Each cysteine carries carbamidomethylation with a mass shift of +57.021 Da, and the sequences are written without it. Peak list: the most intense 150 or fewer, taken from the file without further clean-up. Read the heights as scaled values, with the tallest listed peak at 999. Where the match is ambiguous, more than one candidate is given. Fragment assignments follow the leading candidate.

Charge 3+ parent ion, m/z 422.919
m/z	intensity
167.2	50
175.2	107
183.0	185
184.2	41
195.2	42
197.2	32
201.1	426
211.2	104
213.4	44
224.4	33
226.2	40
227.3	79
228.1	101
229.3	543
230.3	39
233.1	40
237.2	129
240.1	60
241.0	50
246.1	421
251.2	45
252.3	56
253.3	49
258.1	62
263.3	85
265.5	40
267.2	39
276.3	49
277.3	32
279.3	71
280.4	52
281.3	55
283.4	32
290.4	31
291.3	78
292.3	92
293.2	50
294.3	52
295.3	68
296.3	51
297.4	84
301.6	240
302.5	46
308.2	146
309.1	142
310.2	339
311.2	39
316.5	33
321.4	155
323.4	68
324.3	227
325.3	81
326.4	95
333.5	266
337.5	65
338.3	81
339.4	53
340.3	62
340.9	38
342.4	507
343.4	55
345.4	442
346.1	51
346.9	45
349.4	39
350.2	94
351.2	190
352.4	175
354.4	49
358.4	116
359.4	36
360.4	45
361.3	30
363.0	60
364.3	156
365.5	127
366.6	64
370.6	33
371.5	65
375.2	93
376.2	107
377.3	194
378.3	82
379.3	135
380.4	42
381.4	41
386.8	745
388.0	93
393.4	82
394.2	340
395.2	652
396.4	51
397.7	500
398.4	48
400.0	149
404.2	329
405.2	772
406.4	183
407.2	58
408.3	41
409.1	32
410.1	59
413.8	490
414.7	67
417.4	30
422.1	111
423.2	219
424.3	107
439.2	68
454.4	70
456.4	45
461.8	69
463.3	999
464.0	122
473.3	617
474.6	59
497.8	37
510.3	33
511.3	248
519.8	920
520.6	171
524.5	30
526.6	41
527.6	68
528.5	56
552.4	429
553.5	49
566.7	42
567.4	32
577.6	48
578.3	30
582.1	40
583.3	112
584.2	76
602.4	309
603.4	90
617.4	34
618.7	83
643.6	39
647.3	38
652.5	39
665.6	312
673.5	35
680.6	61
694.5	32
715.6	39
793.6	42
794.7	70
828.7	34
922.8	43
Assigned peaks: 175.2 is y1 | 246.1 is y2 | 345.4 is y3 | 473.3 is y4 | 237.2 is y4++ | 602.4 is y5 | 301.6 is y5++ | 715.6 is y6 | 358.4 is y6++ | 463.3 is y8++ | 519.8 is y9++ | 229.3 is b2 | 342.4 is b3 | 552.4 is b5 | 665.6 is b6 | 333.5 is b6++ | 397.7 is b7++ | 211.2 is b2-H2O | 201.1 is a2 | 324.3 is b3-H2O or b6-H2O++ | 553.5 is b5 iso1 | 603.4 is y5 iso1
Rank 1: DLLPILEQVAR - 0.99
Calculated monoisotopic mass: 1265.7343 Da; Intensity explained: 39%; Taxon: Myxococcus xanthus; Residues whose order the peaks leave open: D1-L2, P4-I5

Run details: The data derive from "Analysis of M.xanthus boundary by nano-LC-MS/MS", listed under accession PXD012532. Sample from Myxococcus xanthus DK 1622. Conditions of this sample: strain: DK1622; material: colony cells from interaction zone; medium: CTT agar (1.5%); pairing: wild type with wild type (non-boundary); genotype: wild type. The enzyme used for digestion was trypsin. The spectra come from LTQ Orbitrap Velos, and fragmentation was by CID. The fragment scans are low resolution (about ±0.5 m/z).